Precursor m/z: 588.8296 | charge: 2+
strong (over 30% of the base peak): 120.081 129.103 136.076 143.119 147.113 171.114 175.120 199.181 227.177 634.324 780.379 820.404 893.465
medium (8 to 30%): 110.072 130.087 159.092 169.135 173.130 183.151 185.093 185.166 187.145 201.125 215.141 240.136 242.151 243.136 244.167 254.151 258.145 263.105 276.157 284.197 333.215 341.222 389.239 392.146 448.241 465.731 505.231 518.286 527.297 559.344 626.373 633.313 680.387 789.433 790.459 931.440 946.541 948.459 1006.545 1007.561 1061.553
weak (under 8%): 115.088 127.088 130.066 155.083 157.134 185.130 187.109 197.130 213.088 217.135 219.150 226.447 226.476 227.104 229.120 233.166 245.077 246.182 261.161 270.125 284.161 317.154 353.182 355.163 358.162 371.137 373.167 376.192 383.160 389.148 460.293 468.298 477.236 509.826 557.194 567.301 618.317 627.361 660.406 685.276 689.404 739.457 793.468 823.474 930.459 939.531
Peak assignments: 147.113 -> y1; 276.157 -> y2; 389.239 -> y3; 518.286 -> y4; 633.313 -> y5; 317.154 -> y5^2+; 780.379 -> y6; 893.465 -> y7; 1006.545 -> y8; 171.114 -> b2; 284.197 -> b3; 129.103 -> y1-H2O; 130.087 -> y1-NH3; 258.145 -> y2-H2O; 143.119 -> a2; 358.162 -> internal DEI; 392.146 -> internal FDE; 505.231 -> internal LFDE; 120.081 -> imm. F
Proposed peptide: AVILFDEIEK (99%)
Mods: none | Precursor mass error: +0.7 ppm | Share of listed intensity explained: 36% | Measured neutral mass: 1175.645 Da | Termini: one end was not made by the enzyme | Residues whose order the peaks leave open: A1-V2

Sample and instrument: Protease for the digest: trypsin. Fragmentation = HCD.